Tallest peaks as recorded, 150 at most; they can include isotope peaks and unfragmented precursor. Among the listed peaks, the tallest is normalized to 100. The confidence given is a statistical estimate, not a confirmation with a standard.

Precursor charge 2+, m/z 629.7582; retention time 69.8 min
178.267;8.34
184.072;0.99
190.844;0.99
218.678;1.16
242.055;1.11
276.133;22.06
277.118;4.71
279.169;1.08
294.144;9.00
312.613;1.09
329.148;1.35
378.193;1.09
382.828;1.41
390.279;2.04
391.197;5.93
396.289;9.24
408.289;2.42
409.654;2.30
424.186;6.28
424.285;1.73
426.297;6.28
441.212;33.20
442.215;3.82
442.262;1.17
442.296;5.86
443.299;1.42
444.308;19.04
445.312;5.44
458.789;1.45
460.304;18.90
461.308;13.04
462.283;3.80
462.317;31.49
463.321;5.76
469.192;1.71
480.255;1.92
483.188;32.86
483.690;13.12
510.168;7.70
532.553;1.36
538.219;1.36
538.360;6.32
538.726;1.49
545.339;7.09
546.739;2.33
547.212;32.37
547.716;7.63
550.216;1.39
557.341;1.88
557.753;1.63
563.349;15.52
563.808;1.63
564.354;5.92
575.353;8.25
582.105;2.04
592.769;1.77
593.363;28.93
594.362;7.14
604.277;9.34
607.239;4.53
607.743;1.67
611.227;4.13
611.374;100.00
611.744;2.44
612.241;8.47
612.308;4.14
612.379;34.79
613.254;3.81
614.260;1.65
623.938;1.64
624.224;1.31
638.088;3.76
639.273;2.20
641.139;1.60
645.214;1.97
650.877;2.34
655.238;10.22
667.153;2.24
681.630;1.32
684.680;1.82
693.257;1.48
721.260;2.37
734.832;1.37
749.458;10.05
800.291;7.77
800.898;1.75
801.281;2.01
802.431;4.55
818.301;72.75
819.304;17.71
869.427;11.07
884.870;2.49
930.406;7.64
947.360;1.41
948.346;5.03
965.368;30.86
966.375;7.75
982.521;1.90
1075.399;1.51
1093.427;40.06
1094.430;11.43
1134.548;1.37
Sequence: QYSM(+15.99)EYFQF (firm, 99%)
PTMs: oxidation on M4; Elemental formula: C59H75N11O18S; Calculated monoisotopic mass: 1257.5012 Da; Mass error: +0.5 ppm; Explained intensity: 34%; Backbone bonds with an ion: 4 of 8; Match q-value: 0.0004; Organism: Homo sapiens; Precursor neutral mass: 1257.502 Da; Order not fixed by the main ion series: Q1-E5
Annotated peaks:
294.144  y2
441.212  y3
604.277  y4
655.238  b5
818.301  b6
965.368  b7
1093.427  b8
276.133  y2-H2O
277.118  y2-NH3
424.186  y3-NH3
800.291  b6-H2O
801.281  b6-NH3
947.360  b7-H2O
948.346  b7-NH3
442.215  y3 13C
819.304  b6 13C
966.375  b7 13C
1094.430  b8 13C

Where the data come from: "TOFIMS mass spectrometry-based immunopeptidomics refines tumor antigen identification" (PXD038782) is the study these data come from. Organism: Homo sapiens. HLA class I and II immunoaffinity purification (W6/32, Tü39, L243); peptides analysed in technical replicates on nanoElute-timsTOF Pro in PASEF mode with CID, or on Ultimate 3000-Orbitrap Fusion Lumos with CID/HCD, 90 min gradient. The sample: extract: HLA ligand immunoaffinity purification; method: Orbitrap Fusion Lumos DDA. The peptides were not produced by a protease digestion step. MS2 fragmentation method: CID.